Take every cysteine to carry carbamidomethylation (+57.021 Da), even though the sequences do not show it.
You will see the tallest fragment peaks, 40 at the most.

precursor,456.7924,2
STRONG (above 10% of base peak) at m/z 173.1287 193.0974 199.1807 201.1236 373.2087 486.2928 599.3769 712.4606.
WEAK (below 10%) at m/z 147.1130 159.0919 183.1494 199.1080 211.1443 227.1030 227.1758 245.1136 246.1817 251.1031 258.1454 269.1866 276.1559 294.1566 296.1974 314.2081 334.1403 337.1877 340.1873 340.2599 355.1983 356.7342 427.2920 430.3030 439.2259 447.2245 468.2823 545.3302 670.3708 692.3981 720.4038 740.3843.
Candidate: SLLLLPEK
Assignment confidence: 0.99
Modifications: none
Intensity explained: 89%
Bonds covered: 6 of 7
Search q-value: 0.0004
Peak assignments: 147.11 (y1), 173.13 (a2), 183.15 (internal-LP-CO), 199.11 (internal-PE-CO), 199.18 (internal-LL-CO), 201.12 (b2), 211.14 (internal-LP), 227.10 (internal-PE), 227.18 (internal-LL), 258.15 (y2-H2O), 276.16 (y2), 296.20 (b3-H2O), 314.21 (b3), 340.19 (internal-LPE), 340.26 (internal-LLL), 355.20 (y3-H2O), 356.73 (y6^2+), 373.21 (y3), 427.29 (b4), 468.28 (y4-H2O), 486.29 (y4), 599.38 (y5), 712.46 (y6)

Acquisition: Species listed for the study: Homo sapiens and Mus musculus. Conditions of this sample: genotype: JMJD5 wild type. Protein cleavage by trypsin. Instrument and fragmentation method: Orbitrap Fusion Lumos, HCD.